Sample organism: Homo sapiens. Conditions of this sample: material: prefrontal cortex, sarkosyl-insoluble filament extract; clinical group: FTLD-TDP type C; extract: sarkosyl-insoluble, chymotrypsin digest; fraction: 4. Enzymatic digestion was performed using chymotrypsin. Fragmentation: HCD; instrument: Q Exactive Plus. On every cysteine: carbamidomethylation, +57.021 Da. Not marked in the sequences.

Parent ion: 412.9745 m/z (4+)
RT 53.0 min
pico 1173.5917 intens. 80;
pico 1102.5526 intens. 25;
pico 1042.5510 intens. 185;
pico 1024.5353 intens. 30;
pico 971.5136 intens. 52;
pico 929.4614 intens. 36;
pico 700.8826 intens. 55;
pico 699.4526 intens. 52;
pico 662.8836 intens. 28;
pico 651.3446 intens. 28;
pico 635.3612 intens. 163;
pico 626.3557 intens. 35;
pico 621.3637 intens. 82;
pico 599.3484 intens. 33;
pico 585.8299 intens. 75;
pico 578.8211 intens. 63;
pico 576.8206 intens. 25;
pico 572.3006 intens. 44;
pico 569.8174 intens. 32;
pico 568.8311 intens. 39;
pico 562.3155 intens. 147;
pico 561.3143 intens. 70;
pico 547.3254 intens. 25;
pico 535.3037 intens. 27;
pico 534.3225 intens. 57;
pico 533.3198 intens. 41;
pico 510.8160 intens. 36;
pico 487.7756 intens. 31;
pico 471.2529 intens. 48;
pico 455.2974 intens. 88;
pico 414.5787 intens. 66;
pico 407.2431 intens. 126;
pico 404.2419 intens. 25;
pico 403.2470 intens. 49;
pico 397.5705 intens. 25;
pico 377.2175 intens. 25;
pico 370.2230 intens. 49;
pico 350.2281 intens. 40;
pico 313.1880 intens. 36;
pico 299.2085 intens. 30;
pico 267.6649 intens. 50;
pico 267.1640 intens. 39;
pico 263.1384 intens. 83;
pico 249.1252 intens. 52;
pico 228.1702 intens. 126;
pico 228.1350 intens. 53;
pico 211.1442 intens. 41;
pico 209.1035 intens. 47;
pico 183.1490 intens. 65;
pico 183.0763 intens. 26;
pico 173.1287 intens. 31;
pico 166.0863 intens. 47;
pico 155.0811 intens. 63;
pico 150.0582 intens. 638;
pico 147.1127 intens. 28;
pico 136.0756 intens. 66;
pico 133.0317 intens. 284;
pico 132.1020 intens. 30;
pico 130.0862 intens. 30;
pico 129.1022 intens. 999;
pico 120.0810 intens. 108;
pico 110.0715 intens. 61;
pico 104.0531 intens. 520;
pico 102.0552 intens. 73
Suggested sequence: VKAGDKVKAGDSLMVM (0.98)
Modifications: none; Chemical formula: C70H125N19O22S2; Monoisotopic mass: 1647.8688 Da; Precursor mass error: +0.1 ppm; Intensity explained: 32%; Bond coverage: 9 of 15; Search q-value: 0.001; Source protein: Methylcrotonoyl-CoA carboxylase subunit alpha, mitochondrial (MCCC1, Q96RQ3); Protein positions: 662-677; Protein's organism: Homo sapiens; Peptide ends: one end was not made by the enzyme
Annotation: 104.0531 imm M | 150.0582 y1 | 211.1442 b2-NH3 | 228.1702 b2 | 249.1252 y2 | 299.2085 b3 | 471.2529 b5 | 535.3037 b11^2 | 569.8174 b12-H2O^2 | 578.8211 b12^2 | 599.3484 b6 | 626.3557 b13-H2O^2 | 635.3612 b13^2 | 700.8826 b14^2